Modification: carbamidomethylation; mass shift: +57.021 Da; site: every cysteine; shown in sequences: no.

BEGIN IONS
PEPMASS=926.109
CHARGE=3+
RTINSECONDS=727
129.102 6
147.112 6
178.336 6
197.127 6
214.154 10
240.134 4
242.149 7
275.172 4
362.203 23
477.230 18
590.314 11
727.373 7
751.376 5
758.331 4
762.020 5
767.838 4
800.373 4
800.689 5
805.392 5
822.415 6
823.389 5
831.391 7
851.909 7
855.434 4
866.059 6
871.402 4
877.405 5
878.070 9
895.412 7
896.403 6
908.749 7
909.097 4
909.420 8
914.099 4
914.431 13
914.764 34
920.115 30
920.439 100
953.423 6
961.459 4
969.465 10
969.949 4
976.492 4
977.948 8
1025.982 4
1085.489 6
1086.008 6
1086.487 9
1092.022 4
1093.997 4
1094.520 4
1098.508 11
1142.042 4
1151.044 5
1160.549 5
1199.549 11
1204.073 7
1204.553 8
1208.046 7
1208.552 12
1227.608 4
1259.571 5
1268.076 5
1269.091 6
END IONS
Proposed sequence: QLESHRAPGPSTCQ(+0.98)KENQHLDSQK
Estimated confidence: 75%
Competing matches: QLESHRAPGPSTCQKEN(+0.98)QHLDSQK (10%); something else (15%)
From protein: A-kinase anchor protein 4 (AKAP4, Q5JQC9); Location: 600-623
Fragment ions (best match): 129.102 (y1-18); 147.112 (y1); 214.154 (a2); 242.149 (b2); 275.172 (y2); 362.203 (y3); 477.230 (y4); 590.314 (y5); 727.373 (y6); 751.376 (b6); 805.392 (b7-17); 822.415 (b7); 831.391 (b15-17^2); 855.434 (y7); 895.412 (b16-18^2); 920.115 (p-18^3); 920.439 (p-17^3); 961.459 (b17^2); 969.465 (y8); 976.492 (b9); 977.948 (y17^2); 1085.489 (b19-17^2); 1093.997 (b19^2); 1098.508 (y9); 1142.042 (b20-17^2); 1151.044 (y20-18^2); 1199.549 (b21-17^2); 1208.046 (b21^2); 1208.552 (b21^2+i); 1259.571 (y22-17^2); 1268.076 (y22^2)

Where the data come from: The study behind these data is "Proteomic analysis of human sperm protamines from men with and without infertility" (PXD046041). Sample species: Homo sapiens. Experimental condition: material: sperm; extract: acid-extracted protamines, gel bands of protamine 1 and 2. Proteins were cut into peptides with trypsin. Acquisition was done on Orbitrap Fusion Lumos.